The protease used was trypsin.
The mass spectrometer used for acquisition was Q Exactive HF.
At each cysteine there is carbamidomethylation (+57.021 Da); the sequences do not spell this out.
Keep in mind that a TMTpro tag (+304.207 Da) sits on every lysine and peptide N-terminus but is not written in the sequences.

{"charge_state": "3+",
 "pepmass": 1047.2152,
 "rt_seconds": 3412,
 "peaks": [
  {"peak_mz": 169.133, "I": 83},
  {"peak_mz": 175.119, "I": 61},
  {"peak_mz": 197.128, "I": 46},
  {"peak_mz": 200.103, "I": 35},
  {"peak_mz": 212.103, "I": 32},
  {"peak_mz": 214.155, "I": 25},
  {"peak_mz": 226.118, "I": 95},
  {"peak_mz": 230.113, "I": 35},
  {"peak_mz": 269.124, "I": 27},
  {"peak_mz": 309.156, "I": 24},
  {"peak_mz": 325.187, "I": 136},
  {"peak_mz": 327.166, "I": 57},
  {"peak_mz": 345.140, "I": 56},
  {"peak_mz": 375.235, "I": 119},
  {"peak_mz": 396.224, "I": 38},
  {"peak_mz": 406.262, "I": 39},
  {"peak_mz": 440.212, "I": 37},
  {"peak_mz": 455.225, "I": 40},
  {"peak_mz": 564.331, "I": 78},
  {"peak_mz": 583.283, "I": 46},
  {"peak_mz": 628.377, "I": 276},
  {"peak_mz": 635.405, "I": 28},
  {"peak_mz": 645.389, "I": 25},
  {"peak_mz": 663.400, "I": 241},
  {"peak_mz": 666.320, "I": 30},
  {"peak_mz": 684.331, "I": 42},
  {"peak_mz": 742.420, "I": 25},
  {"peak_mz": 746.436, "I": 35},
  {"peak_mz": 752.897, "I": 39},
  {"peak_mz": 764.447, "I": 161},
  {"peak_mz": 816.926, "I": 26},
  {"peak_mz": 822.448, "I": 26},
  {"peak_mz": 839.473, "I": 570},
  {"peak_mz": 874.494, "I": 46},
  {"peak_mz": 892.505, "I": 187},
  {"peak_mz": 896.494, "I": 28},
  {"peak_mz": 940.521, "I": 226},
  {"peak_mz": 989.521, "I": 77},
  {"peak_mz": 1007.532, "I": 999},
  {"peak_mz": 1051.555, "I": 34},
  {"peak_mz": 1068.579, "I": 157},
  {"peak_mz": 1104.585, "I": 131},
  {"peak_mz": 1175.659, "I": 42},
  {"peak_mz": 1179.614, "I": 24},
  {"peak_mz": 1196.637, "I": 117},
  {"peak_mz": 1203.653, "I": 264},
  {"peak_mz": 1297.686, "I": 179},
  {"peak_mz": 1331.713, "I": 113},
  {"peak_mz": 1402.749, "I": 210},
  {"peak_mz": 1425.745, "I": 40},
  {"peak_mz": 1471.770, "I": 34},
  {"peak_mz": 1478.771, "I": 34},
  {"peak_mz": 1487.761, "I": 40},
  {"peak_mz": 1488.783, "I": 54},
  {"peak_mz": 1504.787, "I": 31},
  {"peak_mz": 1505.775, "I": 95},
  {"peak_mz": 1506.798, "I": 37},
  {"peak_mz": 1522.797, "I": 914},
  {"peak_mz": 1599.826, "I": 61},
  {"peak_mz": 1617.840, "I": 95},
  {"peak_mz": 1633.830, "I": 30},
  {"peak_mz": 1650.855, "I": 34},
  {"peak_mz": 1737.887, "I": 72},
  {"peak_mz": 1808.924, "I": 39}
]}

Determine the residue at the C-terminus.
Arginine (R).

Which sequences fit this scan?
TGTVTQDPVQASQPQTQQTPNPGVSLR
Confidence: confident, 99%

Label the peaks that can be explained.
mz,ion
175.119,y1
375.235,y3
628.377,y6
742.420,y7
839.473,y8
940.521,y9
1068.579,y10
1196.637,y11
1297.686,y12
1425.745,y13
1522.797,y14
1650.855,y15
1737.887,y16
1808.924,y17
406.262,b1
564.331,b3
663.400,b4
764.447,b5
892.505,b6
1007.532,b7
1104.585,b8
1203.653,b9
1331.713,b10
1402.749,b11
1617.840,b13
822.448,y8-NH3
1051.555,y10-NH3
1179.614,y11-NH3
1504.787,y14-H2O
1505.775,y14-NH3
752.897,y14-H2O^2
1633.830,y15-NH3
816.926,y15-H2O^2
645.389,b4-H2O
746.436,b5-H2O
874.494,b6-H2O
989.521,b7-H2O
1471.770,b12-H2O
1599.826,b13-H2O
635.405,a4
1175.659,a9
169.133,internal PV-CO
197.128,internal PV
200.103,internal QA
212.103,internal PN
226.118,internal QP
230.113,internal TQ
269.124,internal NPG
309.156,internal PNP
325.187,internal PVQ
327.166,internal PQT
345.140,internal TQD
396.224,internal PVQA
440.212,internal QDPV
455.225,internal QPQT
583.283,internal PQTQQ
684.331,internal PQTQQT